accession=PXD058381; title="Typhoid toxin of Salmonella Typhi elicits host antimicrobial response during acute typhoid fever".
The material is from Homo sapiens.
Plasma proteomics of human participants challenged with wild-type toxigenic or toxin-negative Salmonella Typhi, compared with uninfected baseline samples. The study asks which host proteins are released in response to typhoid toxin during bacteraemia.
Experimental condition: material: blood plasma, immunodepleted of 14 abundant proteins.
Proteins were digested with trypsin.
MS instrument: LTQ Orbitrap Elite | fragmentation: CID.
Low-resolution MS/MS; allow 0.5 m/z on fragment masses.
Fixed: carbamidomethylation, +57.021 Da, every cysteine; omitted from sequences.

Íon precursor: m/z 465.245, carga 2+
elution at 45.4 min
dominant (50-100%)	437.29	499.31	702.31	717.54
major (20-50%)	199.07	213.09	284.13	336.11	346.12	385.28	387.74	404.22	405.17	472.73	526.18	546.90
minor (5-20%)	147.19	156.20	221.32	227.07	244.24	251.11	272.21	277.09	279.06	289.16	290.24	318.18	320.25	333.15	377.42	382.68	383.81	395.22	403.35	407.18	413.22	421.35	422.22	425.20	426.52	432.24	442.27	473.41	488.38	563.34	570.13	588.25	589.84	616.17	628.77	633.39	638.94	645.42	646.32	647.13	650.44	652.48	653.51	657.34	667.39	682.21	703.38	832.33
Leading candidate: PDAFGGLPR [99%]
Modifications: none; Elemental formula: C42H64N12O12; Backbone bonds with an ion: 7 of 8; Source protein: Carboxypeptidase N subunit 2 (CPN2, P22792); Location: 90-98; Species: Homo sapiens
Marked peaks:
213.09: b2
272.21: y2
284.13: b3
385.28: y3
413.22: b4-H2O
442.27: y4
499.31: y5
646.32: y6
717.54: y7
832.33: y8